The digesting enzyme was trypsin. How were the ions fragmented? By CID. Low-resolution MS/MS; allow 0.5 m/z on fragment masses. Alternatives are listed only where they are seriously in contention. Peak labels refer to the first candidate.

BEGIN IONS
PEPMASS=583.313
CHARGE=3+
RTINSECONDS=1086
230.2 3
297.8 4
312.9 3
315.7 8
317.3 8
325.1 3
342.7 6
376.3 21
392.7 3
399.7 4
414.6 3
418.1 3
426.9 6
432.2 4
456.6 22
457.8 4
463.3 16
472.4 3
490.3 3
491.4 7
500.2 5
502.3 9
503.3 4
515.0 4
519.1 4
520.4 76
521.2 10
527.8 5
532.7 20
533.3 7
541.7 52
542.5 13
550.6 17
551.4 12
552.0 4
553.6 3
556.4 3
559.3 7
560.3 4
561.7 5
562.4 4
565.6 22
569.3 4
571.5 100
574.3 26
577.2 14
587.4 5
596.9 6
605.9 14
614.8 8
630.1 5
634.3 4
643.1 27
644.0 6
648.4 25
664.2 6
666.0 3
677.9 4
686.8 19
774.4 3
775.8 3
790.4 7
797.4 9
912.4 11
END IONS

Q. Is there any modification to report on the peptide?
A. Yes. Modification entry: a TMT 6/10/11-plex tag on the N-terminus and a TMT 6/10/11-plex tag on K12.

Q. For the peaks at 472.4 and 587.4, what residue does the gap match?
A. The distance between the peaks is 115.0, which fits the residue mass of aspartate (D), 115.0.

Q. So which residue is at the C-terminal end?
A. K, that is, lysine.

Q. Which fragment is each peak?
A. 376.3 -> y(1); 463.3 -> y(2); 520.4 -> y(3); 648.4 -> y(4); 532.7 -> y(8) 2+; 472.4 -> b(2); 587.4 -> b(3); 797.4 -> b(5); 912.4 -> b(6); 456.6 -> b(6) 2+; 550.6 -> b(8) 2+; 614.8 -> b(9) 2+; 686.8 -> b(11) 2+; 502.3 -> y(3)-H2O; 569.3 -> b(3)-H2O; 541.7 -> b(8)-H2O 2+; 605.9 -> b(9)-H2O 2+; 559.3 -> a(3); 521.2 -> y(3) isotope

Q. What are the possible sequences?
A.
1. [+229.1629]-NQDPLDSTQGSK[+229.1629], 99%

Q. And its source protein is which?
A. WASH complex subunit 2 (Washc2, Q6PGL7, Mus musculus), residues 910 to 921.

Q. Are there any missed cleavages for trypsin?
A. No site was missed.

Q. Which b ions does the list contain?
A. b2, b3, b5, b6, b8, b9 and b11.